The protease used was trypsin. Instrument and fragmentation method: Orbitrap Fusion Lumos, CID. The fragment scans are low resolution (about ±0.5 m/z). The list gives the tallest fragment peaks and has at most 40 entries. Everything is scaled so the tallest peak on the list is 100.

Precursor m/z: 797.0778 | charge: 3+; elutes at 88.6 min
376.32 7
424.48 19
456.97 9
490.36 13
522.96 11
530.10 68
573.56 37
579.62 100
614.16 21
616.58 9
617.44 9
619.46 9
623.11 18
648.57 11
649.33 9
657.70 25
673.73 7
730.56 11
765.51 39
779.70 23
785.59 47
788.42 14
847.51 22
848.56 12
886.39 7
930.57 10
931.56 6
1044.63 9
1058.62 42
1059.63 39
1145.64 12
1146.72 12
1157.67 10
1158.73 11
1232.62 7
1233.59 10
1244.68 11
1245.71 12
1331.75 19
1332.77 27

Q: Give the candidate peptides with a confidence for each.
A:
1. [TMT6plex]-NGNTNSLNLSSPNPMENK[TMT6plex] | 99%

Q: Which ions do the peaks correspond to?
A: 376.32 y1 +K[TMT6plex], 490.36 y2 +N, 619.46 y3 +E, 847.51 y5 +PM, 424.48 y5^2+, 1058.62 y7 +PN, 530.10 y7^2+, 1145.64 y8 +S, 573.56 y8^2+, 1232.62 y9 +S, 673.73 y10^2+ +L, 930.57 b7, 1044.63 b8 +N, 522.96 b8^2+, 1157.67 b9 +L, 579.62 b9^2+, 1244.68 b10 +S, 623.11 b10^2+, 1331.75 b11 +S, 886.39 b15^2+, 614.16 b10-H2O^2+, 730.56 y11^2+ or b5, 848.56 y5 isotope, 931.56 b7 isotope

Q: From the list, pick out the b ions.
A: b7, b8, b9, b10, b11 and b15.

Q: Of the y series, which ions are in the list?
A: y1, y2, y3, y5, y7, y8, y9 and y10.

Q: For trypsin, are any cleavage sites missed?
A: It has none.

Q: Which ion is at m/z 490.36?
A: m/z 490.36 is y2: the last 2 residues (NK), charge 1+.